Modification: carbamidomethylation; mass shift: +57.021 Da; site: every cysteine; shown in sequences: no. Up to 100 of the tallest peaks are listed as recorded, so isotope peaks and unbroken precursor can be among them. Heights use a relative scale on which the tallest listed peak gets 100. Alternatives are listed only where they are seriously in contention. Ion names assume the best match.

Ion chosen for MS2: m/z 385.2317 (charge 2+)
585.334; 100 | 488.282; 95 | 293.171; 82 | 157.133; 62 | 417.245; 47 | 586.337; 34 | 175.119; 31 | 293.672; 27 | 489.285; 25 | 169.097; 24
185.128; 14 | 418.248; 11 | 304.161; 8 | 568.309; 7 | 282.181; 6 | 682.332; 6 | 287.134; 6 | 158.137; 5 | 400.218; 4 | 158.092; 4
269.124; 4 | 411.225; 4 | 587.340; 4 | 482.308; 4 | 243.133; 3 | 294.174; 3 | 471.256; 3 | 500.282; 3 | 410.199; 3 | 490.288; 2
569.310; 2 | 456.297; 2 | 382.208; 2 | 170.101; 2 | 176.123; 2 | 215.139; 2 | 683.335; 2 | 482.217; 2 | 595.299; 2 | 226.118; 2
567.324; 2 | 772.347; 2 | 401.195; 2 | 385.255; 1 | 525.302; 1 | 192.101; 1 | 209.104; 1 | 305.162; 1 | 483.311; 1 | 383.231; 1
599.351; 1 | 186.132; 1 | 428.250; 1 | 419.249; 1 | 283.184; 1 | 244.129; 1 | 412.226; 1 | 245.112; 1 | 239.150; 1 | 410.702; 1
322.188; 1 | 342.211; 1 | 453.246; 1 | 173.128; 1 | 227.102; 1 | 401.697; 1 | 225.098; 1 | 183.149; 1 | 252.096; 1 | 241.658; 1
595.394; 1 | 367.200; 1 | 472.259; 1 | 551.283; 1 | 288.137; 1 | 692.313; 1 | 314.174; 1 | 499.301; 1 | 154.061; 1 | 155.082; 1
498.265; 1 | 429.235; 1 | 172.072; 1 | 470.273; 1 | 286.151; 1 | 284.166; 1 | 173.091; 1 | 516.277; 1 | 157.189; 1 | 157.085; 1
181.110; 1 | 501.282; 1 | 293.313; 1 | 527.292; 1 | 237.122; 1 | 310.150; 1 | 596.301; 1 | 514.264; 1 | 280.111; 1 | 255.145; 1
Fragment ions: y_5 at 585.334 | y_4 at 488.282 | y_5^2 at 293.171 | a_2 at 157.133 | y_3 at 417.245 | y_5 iso1 at 586.337 | y_1 at 175.119 | y_5^2 iso1 at 293.672 | y_4 iso1 at 489.285 | int(PA) at 169.097 | b_2 at 185.128 | y_3 iso1 at 418.248 | y_2 at 304.161 | y_5-17 at 568.309 | b_3 at 282.181 | y_2-17 at 287.134 | a_2 iso1 at 158.137 | y_3-17 at 400.218 | y_1-17 at 158.092 | int(PALE) at 411.225 | y_5 iso2 at 587.340 | int(LE) at 243.133 | y_5^2 iso2 at 294.174 | y_4-17 at 471.256 | y_4 iso2 at 490.288 | y_5-17 iso1 at 569.310 | int(PA) iso1 at 170.101 | y_1 iso1 at 176.123 | int(LE-28) at 215.139 | y_5-18 at 567.324 | y_2 iso1 at 305.162 | b_2 iso1 at 186.132 | y_3 iso2 at 419.249 | b_3 iso1 at 283.184 | int(PALE) iso1 at 412.226 | y_4-17 iso1 at 472.259 | y_2-17 iso1 at 288.137 | y_4-18 at 470.273 | y_2-18 at 286.151 | y_5-18^2 at 284.166
Best candidate: ALPALER, probability 98%
Mods: none
Molecular formula: C34H60N10O10
Mass error: -0.7 ppm
Share of listed intensity explained: 89%
Measured neutral mass: 768.449 Da
Order not shown by the fragments: A1-L2

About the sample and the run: Species listed for the study: Alteromonas macleodii and Ruegeria pomeroyi DSS-3. Sample details: strain: DSS-3; material: cells; medium: acetate. Proteolytic enzyme: trypsin. Mass spectrometer: Orbitrap Fusion.